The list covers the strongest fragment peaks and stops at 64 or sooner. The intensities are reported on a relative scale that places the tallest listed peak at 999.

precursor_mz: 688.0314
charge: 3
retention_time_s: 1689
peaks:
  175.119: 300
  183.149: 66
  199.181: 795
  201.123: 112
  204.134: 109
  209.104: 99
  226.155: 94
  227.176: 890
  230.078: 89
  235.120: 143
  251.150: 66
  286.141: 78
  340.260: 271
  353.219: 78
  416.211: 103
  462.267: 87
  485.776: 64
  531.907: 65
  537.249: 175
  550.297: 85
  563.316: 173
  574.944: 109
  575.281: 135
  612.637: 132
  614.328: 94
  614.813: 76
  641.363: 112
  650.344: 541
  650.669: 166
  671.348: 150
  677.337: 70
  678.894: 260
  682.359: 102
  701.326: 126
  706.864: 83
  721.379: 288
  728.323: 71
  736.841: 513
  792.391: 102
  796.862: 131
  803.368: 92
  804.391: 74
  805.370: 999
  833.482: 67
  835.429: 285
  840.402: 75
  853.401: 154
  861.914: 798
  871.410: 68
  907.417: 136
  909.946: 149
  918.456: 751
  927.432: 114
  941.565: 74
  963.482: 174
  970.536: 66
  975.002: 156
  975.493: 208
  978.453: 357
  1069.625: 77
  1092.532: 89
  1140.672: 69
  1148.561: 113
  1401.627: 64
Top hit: ILILHAD[Carbamidomethyl]HEQNASTSTVR
Confidence: 70%
Next best: ILILHADH[Carbamidomethyl]EQNASTSTVR, probability 20%
Measured neutral mass: 2061.072 Da
Ions assigned for the leading candidate:
175.119 y1
199.181 a2
201.123 internal TV
209.104 internal HA
227.176 b2
251.150 internal LH
340.260 b3
462.267 y4
485.776 b8 2+
550.297 b9 2+
563.316 y5
574.944 y15 3+
575.281 y15 3+ isotope
612.637 y16 3+
614.328 b10 2+
650.344 y6
671.348 b11 2+
682.359 precursor-NH3 3+
701.326 y12 2+
706.864 b12 2+
721.379 y7
728.323 y13-NH3 2+
736.841 y13 2+
792.391 b14-NH3 2+
796.862 y14-NH3 2+
805.370 y14 2+
833.482 b7
835.429 y8
853.401 y15-NH3 2+
861.914 y15 2+
909.946 y16-NH3 2+
918.456 y16 2+
963.482 y9
970.536 b8
975.002 y17 2+
1092.532 y10
1401.627 y12

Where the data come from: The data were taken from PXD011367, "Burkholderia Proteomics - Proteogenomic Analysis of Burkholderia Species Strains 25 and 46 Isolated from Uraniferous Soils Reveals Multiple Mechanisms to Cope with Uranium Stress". Organism(s): Burkholderia sp. H5.7(2011). Digest: trypsin. Spectra were acquired on Q Exactive.